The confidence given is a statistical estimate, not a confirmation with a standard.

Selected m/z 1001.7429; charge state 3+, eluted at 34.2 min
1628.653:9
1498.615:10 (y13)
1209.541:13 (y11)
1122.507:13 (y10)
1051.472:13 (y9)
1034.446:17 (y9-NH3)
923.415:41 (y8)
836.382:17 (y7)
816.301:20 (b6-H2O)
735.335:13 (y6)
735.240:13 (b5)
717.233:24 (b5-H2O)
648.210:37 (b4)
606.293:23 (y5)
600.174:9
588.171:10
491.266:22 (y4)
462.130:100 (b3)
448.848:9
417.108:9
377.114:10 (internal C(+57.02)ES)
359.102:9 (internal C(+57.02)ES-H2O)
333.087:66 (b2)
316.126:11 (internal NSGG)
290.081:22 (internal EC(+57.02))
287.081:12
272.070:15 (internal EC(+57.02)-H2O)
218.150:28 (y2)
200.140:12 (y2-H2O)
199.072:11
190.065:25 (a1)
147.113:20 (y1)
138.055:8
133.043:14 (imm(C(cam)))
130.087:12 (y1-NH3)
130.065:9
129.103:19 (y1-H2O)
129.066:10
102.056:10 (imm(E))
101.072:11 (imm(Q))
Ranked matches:
* (+57.02)-C(+57.02)DEWSVNSGGNIEC(+57.02)ESAQSTEDC(+57.02)IAK (prob. 75%)
* other (prob. 25%)
Precursor neutral mass: 3002.207 Da

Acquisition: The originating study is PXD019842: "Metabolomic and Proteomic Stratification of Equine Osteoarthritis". The specimen is from Equus caballus. Synovial fluid treated with hyaluronidase and filtered; native or ProteoMiner-depleted; trypsin (plus Lys-C for depleted) digestion; nanoLC Q Exactive, 60, 90 or 120 min gradients. enzyme=trypsin. Instrument | Q Exactive.